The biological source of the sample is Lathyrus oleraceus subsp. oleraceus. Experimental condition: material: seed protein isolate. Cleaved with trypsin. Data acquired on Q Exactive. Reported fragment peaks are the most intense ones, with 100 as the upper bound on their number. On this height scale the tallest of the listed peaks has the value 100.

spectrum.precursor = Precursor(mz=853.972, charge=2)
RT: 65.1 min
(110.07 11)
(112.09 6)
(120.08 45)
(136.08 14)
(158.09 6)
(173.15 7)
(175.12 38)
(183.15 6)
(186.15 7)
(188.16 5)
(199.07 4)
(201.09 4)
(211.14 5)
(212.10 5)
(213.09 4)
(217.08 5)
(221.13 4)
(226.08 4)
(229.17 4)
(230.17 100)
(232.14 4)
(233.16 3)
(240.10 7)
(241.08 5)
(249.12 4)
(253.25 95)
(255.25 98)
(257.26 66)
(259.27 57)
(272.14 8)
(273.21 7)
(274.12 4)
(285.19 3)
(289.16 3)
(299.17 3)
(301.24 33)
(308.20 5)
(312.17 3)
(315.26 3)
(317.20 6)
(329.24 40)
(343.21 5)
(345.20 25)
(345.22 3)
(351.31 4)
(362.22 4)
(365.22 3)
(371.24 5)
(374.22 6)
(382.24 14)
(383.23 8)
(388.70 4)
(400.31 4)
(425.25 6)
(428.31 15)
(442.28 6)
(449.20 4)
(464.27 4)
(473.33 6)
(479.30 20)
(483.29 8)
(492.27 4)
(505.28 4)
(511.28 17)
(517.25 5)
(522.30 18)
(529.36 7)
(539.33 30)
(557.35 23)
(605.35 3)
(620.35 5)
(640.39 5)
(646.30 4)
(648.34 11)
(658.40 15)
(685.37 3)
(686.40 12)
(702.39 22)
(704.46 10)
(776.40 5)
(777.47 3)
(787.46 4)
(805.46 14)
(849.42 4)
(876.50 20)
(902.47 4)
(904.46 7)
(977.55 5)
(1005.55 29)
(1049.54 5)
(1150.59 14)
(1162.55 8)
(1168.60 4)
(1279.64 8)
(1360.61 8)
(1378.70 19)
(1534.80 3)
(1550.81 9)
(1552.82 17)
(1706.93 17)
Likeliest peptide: (+229.16)-VVETFAEYPPLGR (99%)
Modifications: a TMT 6/10/11-plex tag on the N-terminus
Calculated mass: 1705.9242 Da
Explained intensity: 46%
Bonds covered: 11 of 12
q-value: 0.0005
Peptide ends: one end was not made by the enzyme
Assignments: immonium R-NH3 (112.09) | immonium F (120.08) | immonium Y (136.08) | y1-NH3 (158.09) | y1 (175.12) | tag ion (230.17) | y2 (232.14) | a1 (301.24) | int. PPL (308.20) | b1 (329.24) | int. PPLG (365.22) | a2 (400.31) | y4-NH3 (425.25) | b2 (428.31) | y4 (442.28) | int. ETFA (449.20) | y5-NH3 (522.30) | a3 (529.36) | y5 (539.33) | b3 (557.35) | b4-H2O (640.39) | b4 (658.40) | y6-NH3 (685.37) | y6 (702.39) | a5 (777.47) | b5-H2O (787.46) | b5 (805.46) | b6 (876.50) | y8 (902.47) | a7 (977.55) | b7 (1005.55) | y9 (1049.54) | y10 (1150.59) | b8 (1168.60) | y11 (1279.64) | y12 (1378.70) | precursor (1706.93)